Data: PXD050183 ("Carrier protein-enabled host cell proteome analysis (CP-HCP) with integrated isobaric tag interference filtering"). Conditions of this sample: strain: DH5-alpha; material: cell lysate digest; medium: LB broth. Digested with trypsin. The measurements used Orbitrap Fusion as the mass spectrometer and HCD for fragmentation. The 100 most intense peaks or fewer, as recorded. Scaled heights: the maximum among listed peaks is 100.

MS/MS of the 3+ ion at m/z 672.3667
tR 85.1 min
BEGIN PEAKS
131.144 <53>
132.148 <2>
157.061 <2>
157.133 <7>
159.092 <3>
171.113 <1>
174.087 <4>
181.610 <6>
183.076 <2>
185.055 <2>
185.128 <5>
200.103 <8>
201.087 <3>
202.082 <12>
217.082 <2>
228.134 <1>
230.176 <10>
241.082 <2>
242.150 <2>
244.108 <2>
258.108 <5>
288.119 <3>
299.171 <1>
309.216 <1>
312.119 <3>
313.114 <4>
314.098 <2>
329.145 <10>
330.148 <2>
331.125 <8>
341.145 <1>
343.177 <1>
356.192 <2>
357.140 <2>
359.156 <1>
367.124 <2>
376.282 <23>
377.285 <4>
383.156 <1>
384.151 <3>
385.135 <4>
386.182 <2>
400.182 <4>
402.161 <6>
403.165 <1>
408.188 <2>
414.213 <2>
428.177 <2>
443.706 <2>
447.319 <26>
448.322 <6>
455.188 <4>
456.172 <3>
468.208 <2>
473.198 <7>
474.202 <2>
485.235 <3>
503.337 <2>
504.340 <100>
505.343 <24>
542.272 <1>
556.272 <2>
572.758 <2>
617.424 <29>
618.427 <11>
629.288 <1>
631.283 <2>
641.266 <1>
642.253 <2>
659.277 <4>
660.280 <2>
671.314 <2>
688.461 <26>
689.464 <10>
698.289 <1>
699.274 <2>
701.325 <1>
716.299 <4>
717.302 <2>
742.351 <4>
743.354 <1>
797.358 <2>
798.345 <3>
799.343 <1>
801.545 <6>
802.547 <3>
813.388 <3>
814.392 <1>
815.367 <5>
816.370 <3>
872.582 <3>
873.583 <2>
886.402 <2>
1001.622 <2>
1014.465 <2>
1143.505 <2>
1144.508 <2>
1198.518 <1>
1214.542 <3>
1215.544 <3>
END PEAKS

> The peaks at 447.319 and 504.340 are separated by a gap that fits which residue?
With a residue mass of 57.021, glycine (G) matches the gap of 57.021.

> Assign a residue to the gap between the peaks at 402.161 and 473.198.
Peak-to-peak difference 71.037; matches alanine (A), residue mass 71.037.

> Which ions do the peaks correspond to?
376.282 = y1+ | 447.319 = y2+ | 504.340 = y3+ | 617.424 = y4+ | 309.216 = y4++ | 688.461 = y5+ | 801.545 = y6+ | 872.582 = y7+ | 1001.622 = y8+ | 202.082 = b2+ | 331.125 = b3+ | 402.161 = b4+ | 473.198 = b5+ | 659.277 = b6+ | 716.299 = b7+ | 815.367 = b8+ | 886.402 = b9+ | 1014.465 = b10+ | 1143.505 = b11+ | 1214.542 = b12+ | 185.055 = b2-NH3+ | 313.114 = b3-H2O+ | 314.098 = b3-NH3+ | 384.151 = b4-H2O+ | 385.135 = b4-NH3+ | 455.188 = b5-H2O+ | 456.172 = b5-NH3+ | 641.266 = b6-H2O+ | 642.253 = b6-NH3+ | 698.289 = b7-H2O+ | 699.274 = b7-NH3+ | 797.358 = b8-H2O+ | 798.345 = b8-NH3+ | 174.087 = a2+ | 631.283 = a6+ | 157.133 = int(AI-CO) | 171.113 = int(VA) | 183.076 = int(EA-H2O) | 185.128 = int(AI) | 200.103 = int(AQ) | 201.087 = int(EA) | 217.082 = int(SE) | 228.134 = int(GVA) | 242.150 = int(AIG) | 244.108 = int(WG) | 258.108 = int(QE) | 288.119 = int(SEA) | 299.171 = int(VAQ) | 329.145 = int(AQE) | 343.177 = int(WGV) | 356.192 = int(GVAQ) | 359.156 = int(SEAA) | 386.182 = int(AAWG) | 400.182 = int(AQEA) | 414.213 = int(AWGV) | 159.092 = imm W | 131.144 = reporter ion | 132.148 = reporter ion isotope | 330.148 = int(AQE) isotope | 377.285 = y1+ isotope | 403.165 = b4+ isotope | 448.322 = y2+ isotope | 474.202 = b5+ isotope | 505.343 = y3+ isotope | 618.427 = y4+ isotope | 660.280 = b6+ isotope | 689.464 = y5+ isotope | 717.302 = b7+ isotope | 799.343 = b8-NH3+ isotope | 802.547 = y6+ isotope | 816.370 = b8+ isotope | 873.583 = y7+ isotope | 1144.508 = b11+ isotope | 1215.544 = b12+ isotope

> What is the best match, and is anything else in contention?
NSEAAWGVAQEAIAIGAK(tmt) (very high)

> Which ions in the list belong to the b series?
b2, b3, b4, b5, b6, b7, b8, b9, b10, b11 and b12.

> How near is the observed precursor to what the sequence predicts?
The expected m/z is 672.3635, making the error +4.8 ppm.

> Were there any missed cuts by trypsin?
Missed sites: 0.